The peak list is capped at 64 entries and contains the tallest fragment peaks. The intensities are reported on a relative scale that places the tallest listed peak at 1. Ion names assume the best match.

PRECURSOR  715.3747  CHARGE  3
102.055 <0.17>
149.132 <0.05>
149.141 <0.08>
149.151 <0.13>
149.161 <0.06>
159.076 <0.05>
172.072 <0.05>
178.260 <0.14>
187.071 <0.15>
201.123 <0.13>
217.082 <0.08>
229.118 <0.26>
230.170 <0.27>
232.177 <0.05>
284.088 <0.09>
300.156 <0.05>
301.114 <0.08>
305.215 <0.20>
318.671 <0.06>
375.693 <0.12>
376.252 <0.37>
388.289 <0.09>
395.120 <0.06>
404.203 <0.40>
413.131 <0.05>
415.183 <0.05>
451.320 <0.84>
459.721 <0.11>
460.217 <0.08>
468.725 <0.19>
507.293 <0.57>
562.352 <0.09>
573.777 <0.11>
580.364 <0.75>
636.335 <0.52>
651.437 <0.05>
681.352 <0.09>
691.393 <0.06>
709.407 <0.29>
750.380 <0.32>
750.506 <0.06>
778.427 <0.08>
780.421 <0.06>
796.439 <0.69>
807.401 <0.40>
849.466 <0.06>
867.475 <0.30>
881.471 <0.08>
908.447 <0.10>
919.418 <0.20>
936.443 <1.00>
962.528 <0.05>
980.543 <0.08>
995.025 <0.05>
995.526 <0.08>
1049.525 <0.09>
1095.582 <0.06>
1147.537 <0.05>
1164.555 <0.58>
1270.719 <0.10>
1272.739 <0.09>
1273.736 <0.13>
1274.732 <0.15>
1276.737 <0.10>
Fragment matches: 451.32 is y1 +K(+304.21), 580.36 is y2 +E, 709.41 is y3 +E, 796.44 is y4 +S, 867.48 is y5 +A, 1095.58 is y7 +DL, 376.25 is b1 +(+304.21)-A, 507.29 is b2 +M, 636.34 is b3 +E, 750.38 is b4 +N, 807.40 is b5 +G, 936.44 is b6 +E, 1049.53 is b7 +I, 1164.56 is b8 +D, 562.35 is y2-18, 691.39 is y3-18, 778.43 is y4-18, 849.47 is y5-18, 919.42 is b6-17, 1147.54 is b8-17, 908.45 is a6, 159.08 is internal AS, 172.07 is internal NG, 187.07 is internal GE, 201.12 is internal ID-28, 217.08 is internal SE, 229.12 is internal ID, 300.16 is internal GEI, 301.11 is internal ENG, 415.18 is internal GEID, 102.06 is Imm-E, 305.22 is intact tag
Best hit: (+304.21)-AMENGEIDLASEEK(+304.21)
Match confidence: confident
Mods: a TMTpro tag on the N-terminus and a TMTpro tag on K14 | Formula: C78[13C]14H152N18[15N]4O33S | Precursor mass error: +2.7 ppm | Backbone bonds with an ion: 13 of 13 | From protein: Oxysterol-binding protein-related protein 1 (Osbpl1a, Q91XL9) | Species: Mus musculus

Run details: Sample: Mus musculus. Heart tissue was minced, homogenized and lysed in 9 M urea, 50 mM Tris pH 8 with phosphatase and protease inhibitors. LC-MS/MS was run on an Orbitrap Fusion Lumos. Conditions of this sample: material: heart. Protease: trypsin. Peptides were fragmented with HCD and the spectra were recorded on Orbitrap Fusion Lumos.